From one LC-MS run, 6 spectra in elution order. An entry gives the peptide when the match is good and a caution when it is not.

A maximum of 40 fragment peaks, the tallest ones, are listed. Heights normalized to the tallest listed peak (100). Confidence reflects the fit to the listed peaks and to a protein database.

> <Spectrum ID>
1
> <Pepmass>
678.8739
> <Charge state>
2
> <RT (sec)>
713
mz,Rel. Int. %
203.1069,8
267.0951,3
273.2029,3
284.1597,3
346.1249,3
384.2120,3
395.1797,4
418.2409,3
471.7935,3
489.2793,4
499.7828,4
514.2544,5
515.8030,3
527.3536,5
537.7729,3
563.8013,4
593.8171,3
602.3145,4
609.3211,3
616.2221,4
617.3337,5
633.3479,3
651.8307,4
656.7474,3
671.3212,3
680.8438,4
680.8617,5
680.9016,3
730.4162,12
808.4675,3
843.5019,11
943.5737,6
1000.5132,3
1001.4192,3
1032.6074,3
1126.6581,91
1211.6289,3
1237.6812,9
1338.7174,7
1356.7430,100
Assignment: TEPSVIIQADRK (confidence 0.99)
Modifications: none; From protein: inorganic diphosphatase (Amuc_1225, B2URG5)
Annotated peaks: {"418.24": "y3", "489.28": "y4", "617.33": "y5", "730.42": "y6", "843.50": "y7", "471.79": "y8^2", "1126.66": "y10", "514.25": "b5", "1237.68": "y11-18", "609.32": "b6-18", "1356.74": "p", "284.16": "internal PSV"}

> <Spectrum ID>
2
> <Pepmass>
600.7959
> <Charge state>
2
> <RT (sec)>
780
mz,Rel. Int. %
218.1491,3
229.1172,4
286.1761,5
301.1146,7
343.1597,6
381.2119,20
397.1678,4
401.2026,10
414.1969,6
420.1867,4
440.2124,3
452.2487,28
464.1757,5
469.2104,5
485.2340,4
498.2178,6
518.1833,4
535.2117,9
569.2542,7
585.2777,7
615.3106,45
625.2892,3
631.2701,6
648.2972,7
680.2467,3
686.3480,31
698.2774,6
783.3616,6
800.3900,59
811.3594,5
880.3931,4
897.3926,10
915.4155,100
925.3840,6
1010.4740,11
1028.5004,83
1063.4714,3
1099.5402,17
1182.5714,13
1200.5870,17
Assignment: TALDNAYAYAK (confidence 0.99)
Modifications: none; From protein: Glutaminase (glsA, B2UL96)
Annotated peaks: {"218.15": "y2", "381.21": "y3", "452.25": "y4", "615.31": "y5", "686.35": "y6", "800.39": "y7", "915.42": "y8", "1028.50": "y9", "1099.54": "y10", "286.18": "b3", "401.20": "b4", "783.36": "y7-17", "498.22": "b5-17", "569.25": "b6-17", "1200.59": "p", "229.12": "internal LD", "301.11": "internal DNA", "343.16": "internal LDN", "414.20": "internal ALDN", "420.19": "internal NAYA", "464.18": "internal DNAY"}

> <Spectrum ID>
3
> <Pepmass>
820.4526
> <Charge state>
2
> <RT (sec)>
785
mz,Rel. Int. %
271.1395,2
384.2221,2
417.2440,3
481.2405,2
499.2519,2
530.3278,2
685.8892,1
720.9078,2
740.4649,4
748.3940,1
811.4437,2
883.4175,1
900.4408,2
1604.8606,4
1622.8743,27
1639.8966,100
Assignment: QAAIDSGKEPIIGVNK (confidence 0.90)
Modifications: none; From protein: methylmalonyl-CoA mutase (Amuc_1983, B2UNS8)
Annotated peaks: {"417.24": "y4", "530.33": "y5", "740.46": "y7", "720.91": "y14^2", "271.14": "b3", "384.22": "b4", "499.25": "b5", "900.44": "b9", "481.24": "b5-18", "883.42": "b9-17", "811.44": "p-18^2", "1639.90": "p"}

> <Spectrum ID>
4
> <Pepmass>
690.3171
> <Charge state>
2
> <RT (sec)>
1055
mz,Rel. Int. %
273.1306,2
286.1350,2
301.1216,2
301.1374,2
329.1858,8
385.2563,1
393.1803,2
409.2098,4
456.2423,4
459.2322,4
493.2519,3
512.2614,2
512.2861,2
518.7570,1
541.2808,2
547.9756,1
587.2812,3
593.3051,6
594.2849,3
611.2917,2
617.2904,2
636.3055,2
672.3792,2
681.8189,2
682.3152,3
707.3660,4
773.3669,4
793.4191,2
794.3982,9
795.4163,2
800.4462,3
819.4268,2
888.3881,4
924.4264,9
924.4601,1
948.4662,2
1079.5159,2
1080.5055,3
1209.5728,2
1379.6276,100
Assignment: HYMELVDVMDK (confidence 0.90)
Modifications: none; From protein: dTTP/UTP pyrophosphatase (Amuc_0586, B2UPE6)
Annotated peaks: {"393.18": "y3", "819.43": "y7", "948.47": "y8", "1079.52": "y9", "773.37": "b6", "888.39": "b7", "273.13": "a2", "681.82": "p-17^2", "1379.63": "p", "682.32": "p-17^2+i"}
Probable co-eluting peptide: AVGEVMSIGQNFK [z=2] - b5 456.24, b6 587.28, y5 593.31, y7 793.42, y8 924.46

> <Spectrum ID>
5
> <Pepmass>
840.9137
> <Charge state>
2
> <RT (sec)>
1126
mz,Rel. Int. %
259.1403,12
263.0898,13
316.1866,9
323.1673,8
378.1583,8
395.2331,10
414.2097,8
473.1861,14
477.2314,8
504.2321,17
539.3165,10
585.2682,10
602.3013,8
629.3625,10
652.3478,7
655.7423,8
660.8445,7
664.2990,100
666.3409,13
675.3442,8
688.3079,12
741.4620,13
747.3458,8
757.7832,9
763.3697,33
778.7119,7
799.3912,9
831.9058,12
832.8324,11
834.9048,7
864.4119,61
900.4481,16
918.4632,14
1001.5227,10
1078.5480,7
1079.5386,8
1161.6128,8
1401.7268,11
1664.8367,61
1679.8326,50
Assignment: EMTQLTLTVPYNDR (confidence 0.45) or EMTQLTITVPYNDR (confidence 0.45)
The I/L forms fit the peaks equally well.
Annotated peaks (first sequence): {"664.30": "y5", "763.37": "y6", "864.41": "y7", "1078.55": "y9", "918.46": "b8", "585.27": "b5-18", "799.39": "b7-18", "900.45": "b8-18", "831.91": "p-18^2", "316.19": "internal TLT"}

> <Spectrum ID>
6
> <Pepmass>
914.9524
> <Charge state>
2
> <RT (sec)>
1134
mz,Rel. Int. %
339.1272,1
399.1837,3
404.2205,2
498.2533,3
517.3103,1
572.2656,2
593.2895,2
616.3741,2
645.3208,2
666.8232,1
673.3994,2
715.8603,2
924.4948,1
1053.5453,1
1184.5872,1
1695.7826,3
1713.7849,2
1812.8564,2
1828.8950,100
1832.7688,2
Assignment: (-17.03)-QSTVVFMENHGVITGAR (confidence 0.90)
Modifications: cyclisation to pyroglutamate on the N-terminus; From protein: Class II aldolase/adducin family protein (Amuc_1829, B2UN36)
Annotated peaks: {"404.22": "y4", "517.31": "y5", "616.37": "y6", "673.40": "y7", "924.49": "y9", "1053.55": "y10", "1184.59": "y11", "715.86": "y13^2", "399.18": "b4", "498.25": "b5", "645.32": "b6", "1828.90": "p"}

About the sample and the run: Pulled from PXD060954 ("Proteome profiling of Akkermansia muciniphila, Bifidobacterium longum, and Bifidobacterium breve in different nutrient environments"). The origin of the sample is Akkermansia muciniphila ATCC BAA-835. The study asks how glycans shape growth and protein expression of Akkermansia muciniphila, Bifidobacterium breve and Bifidobacterium longum in monoculture and pairwise co-culture. Cultures were grown anaerobically for 24 h in BHI base medium alone or with glucose + N-acetylglucosamine, mucin or arabinoxylan, with three biological replicates each, and analysed by label-free proteomics. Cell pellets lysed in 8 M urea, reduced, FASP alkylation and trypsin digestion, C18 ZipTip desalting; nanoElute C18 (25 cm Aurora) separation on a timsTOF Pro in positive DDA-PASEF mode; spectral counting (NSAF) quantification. Sample conditions: strain: ATCC BAA-835; treatment: monoculture; medium: BHI base medium; material: cell pellet; time: 24 h. Digestion protease: trypsin. MS/MS acquired on timsTOF Pro.